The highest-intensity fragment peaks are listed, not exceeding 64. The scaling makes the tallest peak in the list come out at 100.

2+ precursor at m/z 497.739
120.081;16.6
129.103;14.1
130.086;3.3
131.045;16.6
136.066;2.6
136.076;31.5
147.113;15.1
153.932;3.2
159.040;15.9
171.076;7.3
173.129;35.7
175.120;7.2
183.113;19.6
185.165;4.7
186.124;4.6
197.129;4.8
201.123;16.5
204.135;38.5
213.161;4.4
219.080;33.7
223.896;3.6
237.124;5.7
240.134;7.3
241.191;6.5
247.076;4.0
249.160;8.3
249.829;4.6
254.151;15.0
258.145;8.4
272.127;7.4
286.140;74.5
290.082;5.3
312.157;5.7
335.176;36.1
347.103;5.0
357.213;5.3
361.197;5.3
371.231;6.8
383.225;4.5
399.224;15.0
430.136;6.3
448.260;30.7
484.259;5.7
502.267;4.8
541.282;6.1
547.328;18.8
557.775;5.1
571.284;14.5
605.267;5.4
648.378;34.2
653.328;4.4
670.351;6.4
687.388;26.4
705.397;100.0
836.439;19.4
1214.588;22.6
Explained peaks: 147.113 y1; 204.135 y2; 335.176 y3; 448.260 y4; 547.328 y5; 648.378 y6; 705.397 y7; 836.439 y8; 159.040 b1; 290.082 b2; 347.103 b3; 129.103 y1-H2O; 130.086 y1-NH3; 186.124 y2-H2O; 687.388 y7-H2O; 430.136 b4-H2O; 131.045 a1; 173.129 internal TV-CO; 183.113 internal TV-H2O; 185.165 internal VL-CO; 201.123 internal TV; 213.161 internal VL; 240.134 internal GTV-H2O; 258.145 internal GTV; 371.231 internal GTVL
Proposed sequence: [Carbamyl]-DMGTVLMGK, 0.90
Mods: carbamylation on the N-terminus
Calculated mass: 993.4623 Da
Cleavages seen: 8 of 8
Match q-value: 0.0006
Measured neutral mass: 993.463 Da
Order taken from the database: none

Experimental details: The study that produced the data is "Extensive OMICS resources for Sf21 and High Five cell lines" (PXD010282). The study covers Spodoptera frugiperda and Trichoplusia ni. Digestion: trypsin. These are deconvoluted peaks, so an ion of higher charge, the precursor included, can appear at its 1+ m/z.